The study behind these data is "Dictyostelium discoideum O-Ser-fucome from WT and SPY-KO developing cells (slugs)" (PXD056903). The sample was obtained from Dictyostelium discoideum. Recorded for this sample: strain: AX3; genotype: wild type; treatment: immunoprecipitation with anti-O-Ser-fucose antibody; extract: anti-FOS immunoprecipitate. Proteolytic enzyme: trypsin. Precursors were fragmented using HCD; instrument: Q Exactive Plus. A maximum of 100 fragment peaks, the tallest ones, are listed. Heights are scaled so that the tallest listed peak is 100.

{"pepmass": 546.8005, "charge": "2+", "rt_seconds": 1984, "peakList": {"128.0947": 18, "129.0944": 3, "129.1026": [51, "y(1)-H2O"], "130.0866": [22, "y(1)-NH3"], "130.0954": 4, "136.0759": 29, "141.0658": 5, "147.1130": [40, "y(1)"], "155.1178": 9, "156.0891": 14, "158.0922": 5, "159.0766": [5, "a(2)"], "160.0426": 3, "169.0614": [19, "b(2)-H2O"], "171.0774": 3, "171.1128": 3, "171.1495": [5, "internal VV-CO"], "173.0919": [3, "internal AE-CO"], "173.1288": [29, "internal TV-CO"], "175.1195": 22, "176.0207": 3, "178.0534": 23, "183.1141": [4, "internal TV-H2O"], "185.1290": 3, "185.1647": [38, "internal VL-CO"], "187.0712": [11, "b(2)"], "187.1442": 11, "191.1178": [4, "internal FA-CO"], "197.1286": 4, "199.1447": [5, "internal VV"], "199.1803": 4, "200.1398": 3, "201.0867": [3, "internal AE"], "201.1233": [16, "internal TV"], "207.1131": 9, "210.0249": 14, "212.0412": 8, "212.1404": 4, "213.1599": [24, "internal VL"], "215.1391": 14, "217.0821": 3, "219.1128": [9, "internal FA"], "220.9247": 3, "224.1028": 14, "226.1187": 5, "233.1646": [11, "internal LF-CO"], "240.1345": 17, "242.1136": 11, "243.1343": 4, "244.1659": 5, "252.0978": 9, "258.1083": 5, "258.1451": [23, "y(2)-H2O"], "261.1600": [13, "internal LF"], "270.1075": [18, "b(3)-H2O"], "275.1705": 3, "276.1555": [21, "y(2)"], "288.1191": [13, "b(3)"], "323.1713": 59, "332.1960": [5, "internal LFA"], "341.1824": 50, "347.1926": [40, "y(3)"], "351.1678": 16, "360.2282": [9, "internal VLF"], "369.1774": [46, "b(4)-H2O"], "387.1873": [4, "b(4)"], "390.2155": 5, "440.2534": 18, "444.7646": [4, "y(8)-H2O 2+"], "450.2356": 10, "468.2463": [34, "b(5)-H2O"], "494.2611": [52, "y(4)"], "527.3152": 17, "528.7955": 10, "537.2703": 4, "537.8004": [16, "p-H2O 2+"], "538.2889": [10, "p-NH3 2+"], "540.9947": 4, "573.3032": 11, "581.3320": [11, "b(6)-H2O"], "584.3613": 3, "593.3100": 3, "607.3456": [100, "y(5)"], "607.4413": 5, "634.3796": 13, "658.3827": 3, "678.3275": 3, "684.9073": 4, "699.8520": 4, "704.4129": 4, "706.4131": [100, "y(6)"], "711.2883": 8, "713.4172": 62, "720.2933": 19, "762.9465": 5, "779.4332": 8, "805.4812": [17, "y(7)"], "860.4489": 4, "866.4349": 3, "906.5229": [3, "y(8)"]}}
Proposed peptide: EGTVVLFAEK
Probability correct: 99%
Mods: none | Calculated mass: 1091.5863 Da | Intensity explained: 56% | Backbone bonds with an ion: 8 of 9 | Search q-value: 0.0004